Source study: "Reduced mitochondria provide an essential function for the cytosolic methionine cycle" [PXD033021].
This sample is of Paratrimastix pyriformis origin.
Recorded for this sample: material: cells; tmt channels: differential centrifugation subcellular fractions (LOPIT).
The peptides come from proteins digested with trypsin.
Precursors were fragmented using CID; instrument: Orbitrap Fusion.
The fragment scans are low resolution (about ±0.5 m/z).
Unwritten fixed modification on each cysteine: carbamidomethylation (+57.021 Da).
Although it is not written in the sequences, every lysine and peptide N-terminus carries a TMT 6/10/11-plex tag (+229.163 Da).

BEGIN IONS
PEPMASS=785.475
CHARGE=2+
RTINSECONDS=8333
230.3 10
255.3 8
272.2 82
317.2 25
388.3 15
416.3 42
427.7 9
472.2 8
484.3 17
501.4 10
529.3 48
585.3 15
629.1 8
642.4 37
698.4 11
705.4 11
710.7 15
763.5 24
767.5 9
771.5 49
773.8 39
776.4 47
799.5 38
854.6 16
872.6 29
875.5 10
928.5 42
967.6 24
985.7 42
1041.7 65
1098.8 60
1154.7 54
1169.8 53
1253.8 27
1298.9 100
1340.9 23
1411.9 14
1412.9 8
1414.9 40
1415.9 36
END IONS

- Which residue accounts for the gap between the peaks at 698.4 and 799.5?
  The gap comes to 101.1. The residue that fits is threonine (T), residue mass 101.0.

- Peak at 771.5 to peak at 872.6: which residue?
  Gap of 101.1 observed, consistent with residue mass 101.0 for threonine (T).

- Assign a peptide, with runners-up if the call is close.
  SVILETLLAEPR
Estimated confidence: 0.99

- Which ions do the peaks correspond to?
  b10+ = 1298.9, y2+ = 272.2, y9+ = 1041.7, b8+ = 1098.8, y10+ = 1154.7, b9+ = 1169.8, b5+ = 771.5, b3+ = 529.3, p-H2O++ = 776.4, b2+ = 416.3, y8+ = 928.5, b7+ = 985.7, y7+ = 799.5, b4+ = 642.4, b6+ = 872.6, y11+ = 1253.8, b1+ = 317.2, b7-H2O+ = 967.6, b6-H2O+ = 854.6, a2+ = 388.3, y5+ = 585.3, y6+ = 698.4, a3+ = 501.4, y2-NH3+ = 255.3, y4+ = 472.2

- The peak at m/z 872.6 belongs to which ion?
  The peak at m/z 872.6 is the ion b6+, which here means the first 6 residues (SVILET), charge 1+.

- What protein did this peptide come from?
  Narbonolide/10-deoxymethynolide synthase PikA1 (PAPYR_8948, A0ABQ8U9J5), residues 11195 to 11206.